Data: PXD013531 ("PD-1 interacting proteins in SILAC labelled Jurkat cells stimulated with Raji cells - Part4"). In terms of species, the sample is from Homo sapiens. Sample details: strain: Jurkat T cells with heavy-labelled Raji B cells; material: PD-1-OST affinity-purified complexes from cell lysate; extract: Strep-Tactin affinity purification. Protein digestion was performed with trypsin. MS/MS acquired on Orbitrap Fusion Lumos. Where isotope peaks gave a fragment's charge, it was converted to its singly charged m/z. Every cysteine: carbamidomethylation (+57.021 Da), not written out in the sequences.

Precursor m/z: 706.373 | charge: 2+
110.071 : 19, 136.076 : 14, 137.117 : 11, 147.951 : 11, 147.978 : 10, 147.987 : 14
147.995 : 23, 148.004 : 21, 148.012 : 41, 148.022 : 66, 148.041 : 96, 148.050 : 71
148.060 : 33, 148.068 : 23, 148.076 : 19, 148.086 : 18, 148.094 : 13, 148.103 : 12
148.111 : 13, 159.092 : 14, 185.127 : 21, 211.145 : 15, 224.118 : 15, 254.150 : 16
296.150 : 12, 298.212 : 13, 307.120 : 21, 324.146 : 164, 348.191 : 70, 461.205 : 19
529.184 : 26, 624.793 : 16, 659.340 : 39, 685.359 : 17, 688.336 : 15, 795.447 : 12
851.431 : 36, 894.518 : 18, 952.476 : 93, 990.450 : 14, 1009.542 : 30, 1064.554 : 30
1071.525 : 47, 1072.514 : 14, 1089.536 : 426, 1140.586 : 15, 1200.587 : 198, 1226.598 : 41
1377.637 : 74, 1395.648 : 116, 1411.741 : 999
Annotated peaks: y1 +R[Label:13C(6)15N(4)] = 185.13, y2 +Y = 348.19, y5 +PVD = 659.34, y6 +K[Label:13C(6)15N(2)] = 795.45, y7 +V = 894.52, y8 +D = 1009.54, y9 +M = 1140.59, b10 = 1064.55, b3-H2O = 254.15, precursor = 1411.74, immonium Y = 136.08
Suggested sequence: ATVMDVK[Label:13C(6)15N(2)]PVDYR[Label:13C(6)15N(4)]
Posterior probability: 85%
Other candidates: anything else, probability 15%
Chemical formula: C49[13C]12H100N10[15N]6O19S | Calculated mass: 1410.7296 Da | Explained intensity: 40% | Neutral mass: 1410.731 Da